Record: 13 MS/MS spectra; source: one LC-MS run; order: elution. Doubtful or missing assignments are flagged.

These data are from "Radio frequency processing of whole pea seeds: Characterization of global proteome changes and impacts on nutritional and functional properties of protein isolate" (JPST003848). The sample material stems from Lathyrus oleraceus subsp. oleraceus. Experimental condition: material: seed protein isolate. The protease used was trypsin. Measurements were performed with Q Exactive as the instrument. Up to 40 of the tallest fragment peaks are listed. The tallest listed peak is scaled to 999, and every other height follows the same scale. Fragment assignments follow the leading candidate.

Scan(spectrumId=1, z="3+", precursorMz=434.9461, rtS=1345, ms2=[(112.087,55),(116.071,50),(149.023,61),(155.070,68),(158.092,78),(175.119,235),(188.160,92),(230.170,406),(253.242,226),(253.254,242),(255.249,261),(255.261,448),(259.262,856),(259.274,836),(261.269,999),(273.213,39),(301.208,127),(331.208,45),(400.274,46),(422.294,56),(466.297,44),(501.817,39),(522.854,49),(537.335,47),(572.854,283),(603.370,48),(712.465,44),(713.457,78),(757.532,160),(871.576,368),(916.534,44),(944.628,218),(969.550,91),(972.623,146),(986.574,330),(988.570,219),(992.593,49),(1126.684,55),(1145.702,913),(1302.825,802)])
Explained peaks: 1302.83 = prec | 230.17 = tag ion | 871.58 = b4 | 175.12 = y1 | 944.63 = a5 | 757.53 = b3 | 972.62 = b5 | 301.21 = b1 | 158.09 = y1-NH3 | 112.09 = immonium R-NH3 | 400.27 = b2 | 331.21 = y3 | 273.21 = a1 | 501.82 = y7^2+
Rank 1: (tmt)-AVK(tmt)NTVGR (prob. 90%)

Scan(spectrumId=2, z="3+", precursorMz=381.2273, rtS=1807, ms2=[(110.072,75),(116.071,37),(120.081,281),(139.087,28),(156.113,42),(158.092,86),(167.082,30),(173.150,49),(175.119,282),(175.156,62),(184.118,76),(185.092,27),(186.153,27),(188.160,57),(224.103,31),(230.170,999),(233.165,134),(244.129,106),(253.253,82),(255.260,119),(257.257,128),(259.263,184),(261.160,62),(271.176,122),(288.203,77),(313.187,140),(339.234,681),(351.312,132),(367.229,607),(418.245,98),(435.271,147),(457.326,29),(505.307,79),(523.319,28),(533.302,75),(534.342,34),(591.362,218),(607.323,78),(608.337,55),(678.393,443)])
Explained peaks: 230.17 = tag ion | 339.23 = a1 | 367.23 = b1 | 678.39 = y6 | 175.12 = y1 | 120.08 = immonium F | 591.36 = y5 | 435.27 = y3 | 233.17 = int FL-CO | 271.18 = y2-NH3 | 244.13 = int SGV | 418.25 = y3-NH3 | 158.09 = y1-NH3 | 288.20 = y2 | 184.12 = b1^2+ | 110.07 = immonium H | 533.30 = b3-H2O | 261.16 = int FL | 608.34 = b4 | 534.34 = y4 | 167.08 = int PS-H2O | 523.32 = a3 | 185.09 = int PS
Rank 1: (tmt)-HPSGVFLR (prob. 99%)

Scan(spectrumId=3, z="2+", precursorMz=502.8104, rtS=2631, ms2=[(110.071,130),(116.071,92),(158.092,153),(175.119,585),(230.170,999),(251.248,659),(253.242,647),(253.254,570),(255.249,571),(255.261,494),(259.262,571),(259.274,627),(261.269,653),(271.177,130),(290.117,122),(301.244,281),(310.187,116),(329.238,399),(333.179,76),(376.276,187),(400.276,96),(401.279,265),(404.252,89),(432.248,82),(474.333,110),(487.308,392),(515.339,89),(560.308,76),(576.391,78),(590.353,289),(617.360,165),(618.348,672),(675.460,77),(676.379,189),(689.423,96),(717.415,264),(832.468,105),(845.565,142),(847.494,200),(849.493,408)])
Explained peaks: 230.17 = tag ion | 618.35 = b4 | 175.12 = y1 | 329.24 = b1 | 487.31 = b3 | 590.35 = a4 | 301.24 = a1 | 717.42 = b5 | 676.38 = y6 | 158.09 = y1-NH3 | 271.18 = y2-NH3 | 290.12 = int TGM | 689.42 = a5
Rank 1: (tmt)-VTGMVLR (prob. 98%)

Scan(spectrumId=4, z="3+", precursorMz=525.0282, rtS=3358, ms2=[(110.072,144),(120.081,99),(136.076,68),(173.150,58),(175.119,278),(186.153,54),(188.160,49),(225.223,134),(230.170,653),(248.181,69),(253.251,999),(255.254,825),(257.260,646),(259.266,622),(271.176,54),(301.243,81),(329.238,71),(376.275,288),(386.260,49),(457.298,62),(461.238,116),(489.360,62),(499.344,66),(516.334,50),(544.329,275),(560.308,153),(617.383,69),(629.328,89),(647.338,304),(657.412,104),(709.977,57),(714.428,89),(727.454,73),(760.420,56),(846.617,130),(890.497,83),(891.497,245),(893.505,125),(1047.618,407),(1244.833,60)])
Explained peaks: 230.17 = tag ion | 376.28 = y1 | 846.62 = y3 | 301.24 = a1 | 727.45 = b5 | 329.24 = b1 | 499.34 = b3 | 1244.83 = y7 | 386.26 = b2
Rank 1: (tmt)-VGLLDIK(tmt)K(tmt) (prob. 90%)

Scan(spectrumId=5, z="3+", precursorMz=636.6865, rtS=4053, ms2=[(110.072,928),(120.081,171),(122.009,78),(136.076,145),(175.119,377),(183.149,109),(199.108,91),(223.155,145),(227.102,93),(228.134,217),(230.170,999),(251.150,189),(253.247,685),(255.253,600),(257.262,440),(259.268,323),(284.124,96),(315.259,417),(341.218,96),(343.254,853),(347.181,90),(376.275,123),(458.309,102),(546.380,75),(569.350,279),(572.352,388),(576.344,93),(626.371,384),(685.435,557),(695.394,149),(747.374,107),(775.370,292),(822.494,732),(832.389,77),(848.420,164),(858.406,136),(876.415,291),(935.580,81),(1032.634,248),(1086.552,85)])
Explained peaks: 230.17 = tag ion | 110.07 = immonium H | 343.25 = b1 | 822.49 = y7 | 685.44 = y6 | 315.26 = a1 | 572.35 = y5 | 626.37 = b4 | 175.12 = y1 | 775.37 = b5 | 876.42 = b6 | 569.35 = b3 | 1032.63 = y9 | 228.13 = int LN | 251.15 = int IH | 848.42 = a6 | 223.16 = int IH-CO | 858.41 = b6-H2O | 747.37 = a5 | 458.31 = y4 | 284.12 = int PEG | 341.22 = int LNL | 227.10 = int PE | 199.11 = int TP | 1086.55 = b8 | 935.58 = y8
Rank 1: [+229.1629]-IPEGC[+45.9877]TPIHLNLVAR (prob. 90%)

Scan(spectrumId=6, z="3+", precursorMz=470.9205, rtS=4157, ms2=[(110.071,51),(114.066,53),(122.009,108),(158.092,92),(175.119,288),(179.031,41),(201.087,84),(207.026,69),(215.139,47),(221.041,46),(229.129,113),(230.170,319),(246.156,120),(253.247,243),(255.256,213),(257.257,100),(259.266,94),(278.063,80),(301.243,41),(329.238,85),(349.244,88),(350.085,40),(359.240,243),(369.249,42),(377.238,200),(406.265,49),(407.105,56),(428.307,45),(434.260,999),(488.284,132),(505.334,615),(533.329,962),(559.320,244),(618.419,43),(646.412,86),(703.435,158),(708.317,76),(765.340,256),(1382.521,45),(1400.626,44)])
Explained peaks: 434.26 = b2 | 533.33 = b3 | 505.33 = a3 | 230.17 = tag ion | 175.12 = y1 | 765.34 = y7 | 559.32 = y5 | 359.24 = y3 | 377.24 = b1 | 703.44 = b5 | 488.28 = y4 | 246.16 = y2 | 229.13 = y2-NH3 | 158.09 = y1-NH3 | 349.24 = a1 | 646.41 = b4 | 201.09 = int AE | 278.06 = int GC[+45.9877]A | 708.32 = y6 | 207.03 = int GC[+45.9877] | 407.11 = int GC[+45.9877]AE | 406.27 = a2 | 221.04 = int C[+45.9877]A | 618.42 = a4 | 179.03 = int GC[+45.9877]-CO | 350.09 = int C[+45.9877]AE
Rank 1: [+229.1629]-FGVIGC[+45.9877]AEIAR (prob. 90%)

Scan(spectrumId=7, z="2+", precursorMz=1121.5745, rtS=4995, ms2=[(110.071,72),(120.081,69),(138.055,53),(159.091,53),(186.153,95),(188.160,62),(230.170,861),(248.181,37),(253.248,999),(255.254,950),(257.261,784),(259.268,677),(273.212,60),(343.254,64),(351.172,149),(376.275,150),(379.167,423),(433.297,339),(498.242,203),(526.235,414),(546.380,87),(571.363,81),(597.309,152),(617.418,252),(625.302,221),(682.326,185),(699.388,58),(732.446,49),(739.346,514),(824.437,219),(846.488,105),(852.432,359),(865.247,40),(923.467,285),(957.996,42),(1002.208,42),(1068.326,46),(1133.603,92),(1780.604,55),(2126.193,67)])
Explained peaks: 230.17 = tag ion | 739.35 = b5 | 379.17 = b1 | 526.24 = b2 | 852.43 = b6 | 433.30 = y2 | 923.47 = b7 | 617.42 = y4 | 625.30 = b3 | 824.44 = a6 | 498.24 = a2 | 682.33 = b4 | 597.31 = a3 | 376.28 = y1 | 351.17 = a1 | 846.49 = y6 | 1133.60 = y9 | 546.38 = y3 | 120.08 = immonium F | 159.09 = immonium W | 732.45 = y5
Rank 1: [+229.1629]-C[+45.9877]FVGGLAWATDNDALGK[+229.1629] (prob. 90%)

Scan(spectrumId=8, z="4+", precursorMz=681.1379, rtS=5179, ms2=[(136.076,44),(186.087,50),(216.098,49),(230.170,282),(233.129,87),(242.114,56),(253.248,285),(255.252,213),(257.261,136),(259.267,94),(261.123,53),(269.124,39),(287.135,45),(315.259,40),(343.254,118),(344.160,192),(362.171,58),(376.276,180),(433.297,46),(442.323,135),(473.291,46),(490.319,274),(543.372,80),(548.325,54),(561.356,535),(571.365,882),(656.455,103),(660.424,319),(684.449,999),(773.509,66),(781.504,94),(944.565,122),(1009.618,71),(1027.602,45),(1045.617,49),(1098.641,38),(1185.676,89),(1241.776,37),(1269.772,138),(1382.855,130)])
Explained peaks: 684.45 = b4 | 571.37 = b3 | 561.36 = y3 | 660.42 = y4 | 230.17 = tag ion | 490.32 = y2 | 344.16 = int PYT-H2O | 376.28 = y1 | 442.32 = b2 | 944.57 = b6 | 343.25 = b1 | 656.46 = a4 | 781.50 = b5 | 1185.68 = b9-H2O | 233.13 = int PY-CO | 543.37 = a3 | 773.51 = y5 | 362.17 = int PYT | 261.12 = int PY | 186.09 = int GQ | 1045.62 = b7 | 216.10 = int NT | 473.29 = y2-NH3 | 287.14 = int GQT | 1027.60 = b7-H2O | 136.08 = immonium Y | 315.26 = a1 | 269.12 = int GQT-H2O | 1098.64 = b8-H2O
Rank 1: (tmt)-LVEIPYTASLGQTMNTLVANK(tmt) (prob. 99%)

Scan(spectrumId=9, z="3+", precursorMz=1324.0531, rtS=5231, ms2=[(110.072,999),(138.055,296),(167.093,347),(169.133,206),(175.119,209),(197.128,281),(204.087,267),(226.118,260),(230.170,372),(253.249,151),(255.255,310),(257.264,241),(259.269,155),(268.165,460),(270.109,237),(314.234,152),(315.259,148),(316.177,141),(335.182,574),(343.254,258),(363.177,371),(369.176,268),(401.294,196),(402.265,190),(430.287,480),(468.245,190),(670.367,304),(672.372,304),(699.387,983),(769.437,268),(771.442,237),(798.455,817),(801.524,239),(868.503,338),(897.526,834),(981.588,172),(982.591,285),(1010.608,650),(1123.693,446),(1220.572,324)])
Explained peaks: 110.07 = immonium H | 699.39 = b5 | 897.53 = b7 | 798.46 = b6 | 1010.61 = b8 | 430.29 = b2 | 268.17 = int PVA | 1123.69 = b9 | 230.17 = tag ion | 363.18 = int PAGH | 197.13 = int PV | 369.18 = int PGDV | 226.12 = int PAG | 343.25 = b1 | 270.11 = int PGD | 175.12 = y1 | 169.13 = int PV-CO | 468.25 = int PGDVV | 315.26 = a1
Rank 1: (tmt)-LSPGDVVIIPAGHPVAISASSNLNLVGFGINAENNQR (prob. 60%); something unlisted (prob. 40%)

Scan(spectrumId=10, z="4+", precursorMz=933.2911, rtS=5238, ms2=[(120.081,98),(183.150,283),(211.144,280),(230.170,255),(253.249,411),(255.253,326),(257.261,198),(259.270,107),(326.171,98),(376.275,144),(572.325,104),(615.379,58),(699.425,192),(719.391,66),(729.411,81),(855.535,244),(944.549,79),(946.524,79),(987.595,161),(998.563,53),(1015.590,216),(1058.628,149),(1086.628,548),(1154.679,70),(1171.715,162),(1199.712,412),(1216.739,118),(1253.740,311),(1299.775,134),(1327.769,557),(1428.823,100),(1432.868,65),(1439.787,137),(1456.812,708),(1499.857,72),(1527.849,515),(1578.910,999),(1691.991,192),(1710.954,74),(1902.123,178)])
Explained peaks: 1578.91 = y12 | 1456.81 = b11 | 1327.77 = b10 | 1086.63 = b8 | 1527.85 = b12 | 1199.71 = b9 | 1253.74 = y9 | 183.15 = int PI-CO | 211.14 = int PI | 230.17 = tag ion | 1015.59 = b7 | 699.43 = y4 | 1691.99 = y13 | 1902.12 = y15 | 1171.72 = a9 | 987.60 = a7 | 1058.63 = a8 | 376.28 = y1 | 1439.79 = b11-NH3 | 1299.78 = a10 | 1428.82 = a11 | 326.17 = int PLD | 120.08 = immonium F | 944.55 = b6 | 1710.95 = b14-NH3 | 1499.86 = a12 | 1154.68 = y8 | 615.38 = b3-NH3 | 998.56 = b7-NH3
Rank 1: (tmt)-FRVPTNAALQEALSTPILPLDVLADRPPEK(tmt) (prob. 99%)

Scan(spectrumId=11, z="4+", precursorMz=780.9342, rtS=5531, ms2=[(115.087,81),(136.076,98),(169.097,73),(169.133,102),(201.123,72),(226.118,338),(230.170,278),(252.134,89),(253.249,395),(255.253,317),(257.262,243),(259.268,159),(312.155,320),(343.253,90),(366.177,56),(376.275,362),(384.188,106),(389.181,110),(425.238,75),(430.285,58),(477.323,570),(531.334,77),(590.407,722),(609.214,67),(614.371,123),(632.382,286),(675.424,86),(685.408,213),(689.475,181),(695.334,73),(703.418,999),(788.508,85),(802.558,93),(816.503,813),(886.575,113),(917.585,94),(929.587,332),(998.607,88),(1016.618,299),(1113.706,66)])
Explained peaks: 703.42 = b5 | 816.50 = b6 | 590.41 = y3 | 477.32 = y2 | 376.28 = y1 | 226.12 = int PQ | 929.59 = b7 | 312.16 = int PVD | 1016.62 = b8 | 632.38 = b4 | 230.17 = tag ion | 685.41 = b5-H2O | 689.48 = y4 | 389.18 = int PQY | 384.19 = int PATN | 136.08 = immonium Y | 917.59 = y6 | 802.56 = y5 | 343.25 = b1 | 998.61 = b8-H2O | 675.42 = a5 | 788.51 = a6 | 531.33 = b3 | 425.24 = int PVDL | 169.10 = int AP | 201.12 = int IS | 609.21 = int PQYC[+45.9877]A | 1113.71 = y8 | 430.29 = b2
Rank 1: [+229.1629]-LSTTAIISPQYC[+45.9877]APATNPVDLVITK[+229.1629] (prob. 90%)

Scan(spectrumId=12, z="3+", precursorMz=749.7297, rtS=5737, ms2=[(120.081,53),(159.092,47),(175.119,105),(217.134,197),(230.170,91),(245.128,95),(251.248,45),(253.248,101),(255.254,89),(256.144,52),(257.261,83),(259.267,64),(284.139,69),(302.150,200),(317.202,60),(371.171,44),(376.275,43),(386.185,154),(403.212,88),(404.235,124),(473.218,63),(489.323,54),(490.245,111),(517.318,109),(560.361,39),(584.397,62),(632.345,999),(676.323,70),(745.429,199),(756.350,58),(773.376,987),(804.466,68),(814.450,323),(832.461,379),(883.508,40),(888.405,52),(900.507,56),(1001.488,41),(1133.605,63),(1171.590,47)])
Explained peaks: 632.35 = b4 | 773.38 = y6 | 832.46 = b6 | 814.45 = b6-H2O | 302.15 = int PFG | 745.43 = b5 | 217.13 = int PF-CO | 386.19 = y3-NH3 | 404.24 = b2 | 490.25 = y4 | 517.32 = b3 | 175.12 = y1 | 245.13 = int PF | 230.17 = tag ion | 403.21 = y3 | 676.32 = y5 | 284.14 = int PW | 804.47 = a6 | 473.22 = y4-NH3 | 1133.61 = b9 | 317.20 = b1 | 756.35 = y6-NH3 | 489.32 = a3 | 120.08 = immonium F | 256.14 = int PW-CO | 888.41 = y7 | 159.09 = immonium W | 1171.59 = y10 | 371.17 = int PWS | 1001.49 = y8
Rank 1: (tmt)-SSIDISPFGLLDPWSPMR (prob. 99%)

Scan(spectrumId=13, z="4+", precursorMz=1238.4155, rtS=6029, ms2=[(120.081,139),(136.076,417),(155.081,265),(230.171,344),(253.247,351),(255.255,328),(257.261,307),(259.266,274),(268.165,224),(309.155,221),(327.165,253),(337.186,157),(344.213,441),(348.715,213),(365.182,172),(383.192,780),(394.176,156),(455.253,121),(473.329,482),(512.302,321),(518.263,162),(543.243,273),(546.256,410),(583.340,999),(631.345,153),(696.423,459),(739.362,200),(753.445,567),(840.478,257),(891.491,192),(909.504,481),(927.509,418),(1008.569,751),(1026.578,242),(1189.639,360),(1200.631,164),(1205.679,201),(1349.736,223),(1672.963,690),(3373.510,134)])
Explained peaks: 583.34 = b4 | 383.19 = int PGLD | 1008.57 = b9-H2O | 1672.96 = y11 | 753.45 = b6 | 473.33 = y2 | 909.50 = b8-H2O | 696.42 = b5 | 344.21 = b1 | 927.51 = b8 | 136.08 = immonium Y | 546.26 = int PGLDY | 1189.64 = b10 | 230.17 = tag ion | 512.30 = b3 | 543.24 = int PTQTD | 155.08 = int PG | 840.48 = b7 | 327.17 = int PTQ | 1026.58 = b9 | 268.17 = int PGL | 1349.74 = y8 | 309.16 = int PTQ-H2O | 1205.68 = y6 | 120.08 = immonium F
Rank 1: [+229.1629]-NPAALGSSVYFTAPGLDYIPTQTDLTIEIPILGSPC[+45.9877]K[+229.1629]EPK[+229.1629] (prob. 90%)